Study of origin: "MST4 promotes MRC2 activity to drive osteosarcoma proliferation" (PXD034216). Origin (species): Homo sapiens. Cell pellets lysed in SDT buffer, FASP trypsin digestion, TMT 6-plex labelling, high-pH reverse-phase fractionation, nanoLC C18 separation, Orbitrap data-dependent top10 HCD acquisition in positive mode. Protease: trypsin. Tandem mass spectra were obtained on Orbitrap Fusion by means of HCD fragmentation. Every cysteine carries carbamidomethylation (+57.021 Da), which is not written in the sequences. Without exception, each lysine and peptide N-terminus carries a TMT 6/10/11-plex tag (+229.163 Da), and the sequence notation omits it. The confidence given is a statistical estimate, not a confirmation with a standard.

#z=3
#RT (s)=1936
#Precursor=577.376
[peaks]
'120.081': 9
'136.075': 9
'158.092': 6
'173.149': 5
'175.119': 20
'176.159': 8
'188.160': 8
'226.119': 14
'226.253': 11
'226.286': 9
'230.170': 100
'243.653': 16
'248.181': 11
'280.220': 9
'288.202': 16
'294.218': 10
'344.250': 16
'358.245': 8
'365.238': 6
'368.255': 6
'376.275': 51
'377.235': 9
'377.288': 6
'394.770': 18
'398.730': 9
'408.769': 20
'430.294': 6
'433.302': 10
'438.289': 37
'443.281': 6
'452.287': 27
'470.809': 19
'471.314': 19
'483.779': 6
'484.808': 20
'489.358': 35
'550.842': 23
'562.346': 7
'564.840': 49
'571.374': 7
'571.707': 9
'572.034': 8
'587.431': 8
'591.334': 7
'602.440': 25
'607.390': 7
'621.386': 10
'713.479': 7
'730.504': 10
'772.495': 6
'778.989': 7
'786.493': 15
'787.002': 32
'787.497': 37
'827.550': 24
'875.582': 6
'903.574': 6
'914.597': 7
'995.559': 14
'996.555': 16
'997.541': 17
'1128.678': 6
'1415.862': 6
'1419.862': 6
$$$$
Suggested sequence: KQTSPQLLK (99%)
Mods: only the fixed ones | Formula: C70[13C]12H143N16[15N]3O20 | Theoretical neutral mass: 1729.1070 Da | Intensity explained: 43% | Source protein: Probable E3 ubiquitin-protein ligase HERC4 (HERC4, Q5GLZ8) | Protein's organism: Homo sapiens | Measured neutral mass: 1729.106 Da | Residues the ladder does not order: none
Peak identities:
- tag ion, 230.170
- b1++, 294.218
- b2++, 358.245
- y1+, 376.275
- b3++, 408.769
- b4-H2O++, 443.281
- b4++, 452.287
- y2+, 489.358
- b6++, 564.840
- parent-H2O+++, 571.374
- parent-NH3+++, 571.707
- b1+, 587.431
- y3+, 602.440
- b7++, 621.386
- y4-NH3+, 713.479
- y4+, 730.504
- y5+, 827.550
- b4+, 903.574
- y6+, 914.597
- b6+, 1128.678